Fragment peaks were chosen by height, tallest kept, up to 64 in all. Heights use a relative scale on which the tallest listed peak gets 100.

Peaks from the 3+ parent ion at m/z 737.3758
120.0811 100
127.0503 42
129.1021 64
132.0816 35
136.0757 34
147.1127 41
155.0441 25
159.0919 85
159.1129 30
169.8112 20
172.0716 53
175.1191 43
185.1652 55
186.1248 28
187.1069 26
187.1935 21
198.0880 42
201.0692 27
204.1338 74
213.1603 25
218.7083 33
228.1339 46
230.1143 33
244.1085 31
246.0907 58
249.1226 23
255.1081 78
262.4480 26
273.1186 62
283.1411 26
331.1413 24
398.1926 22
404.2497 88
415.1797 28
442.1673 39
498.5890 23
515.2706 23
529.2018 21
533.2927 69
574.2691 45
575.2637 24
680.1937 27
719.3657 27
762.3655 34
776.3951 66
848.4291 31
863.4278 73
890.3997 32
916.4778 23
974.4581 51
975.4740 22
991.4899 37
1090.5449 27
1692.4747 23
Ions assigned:
y1+ +K: 147.1127
y2+ +G: 204.1338
y3++ +L: 159.1129
y4+ +S: 404.2497
y5+ +E: 533.2927
y6+ +W: 719.3657
y7+ +G: 776.3951
y8+ +S: 863.4278
y9+ +Q: 991.4899
y10+ +V: 1090.5449
b2+ +GN: 172.0716
b3+ +T: 273.1186
y1-H2O+: 129.1021
y2-H2O+: 186.1248
y2-NH3+: 187.1069
y9-NH3+: 974.4581
b2-NH3+: 155.0441
b3-H2O+: 255.1081
b6-H2O+: 574.2691
b9-H2O+: 890.3997
internal-VL-CO: 185.1652
internal-VL: 213.1603
internal-VQ: 228.1339
internal-TQ: 230.1143
internal-GW: 244.1085
internal-TF: 249.1226
internal-SGW: 331.1413
immonium F: 120.0811
immonium W: 159.0919
Possible peptides: {"GNTFTATQSVLVQSGWESLGK": "99%"}
Chemical formula: C97H152N26O33 | Mass error: +1.8 ppm | Matched intensity: 65% | Stretches of unproven order: G1-N2, F4-L11

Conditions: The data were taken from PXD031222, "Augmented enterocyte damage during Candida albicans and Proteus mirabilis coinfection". The study's record names Candida albicans and Proteus mirabilis HI4320. For digestion, trypsin was used. The measurements were made on Q Exactive HF.